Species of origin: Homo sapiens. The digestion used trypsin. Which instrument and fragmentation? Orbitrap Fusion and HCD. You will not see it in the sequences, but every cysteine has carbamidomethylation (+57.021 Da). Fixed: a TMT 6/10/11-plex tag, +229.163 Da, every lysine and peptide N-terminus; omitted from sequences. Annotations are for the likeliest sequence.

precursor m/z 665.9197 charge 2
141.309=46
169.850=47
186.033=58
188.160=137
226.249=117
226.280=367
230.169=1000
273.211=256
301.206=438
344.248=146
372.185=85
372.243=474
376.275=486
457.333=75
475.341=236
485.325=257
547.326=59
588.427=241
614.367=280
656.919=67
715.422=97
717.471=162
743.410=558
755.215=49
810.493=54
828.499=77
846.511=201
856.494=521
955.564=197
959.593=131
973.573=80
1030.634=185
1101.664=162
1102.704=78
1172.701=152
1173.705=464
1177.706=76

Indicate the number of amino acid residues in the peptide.
Length: 8 residues.

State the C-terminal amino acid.
That is lysine (K).

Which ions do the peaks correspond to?
y(1)	376.275
y(2)	475.341
y(3)	588.427
y(4)	717.471
y(5)	846.511
y(6)	959.593
y(7)	1030.634
b(1)	301.206
b(2)	372.243
b(3)	485.325
b(4)	614.367
b(5)	743.410
b(6)	856.494
b(7)	955.564
y(5)-H2O	828.499
a(1)	273.211
a(2)	344.248
a(3)	457.333
prec-H2O++	656.919
intact tag	230.169

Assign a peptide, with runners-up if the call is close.
AALEELVK
Conf.: 0.99

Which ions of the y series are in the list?
y1, y2, y3, y4, y5, y6 and y7.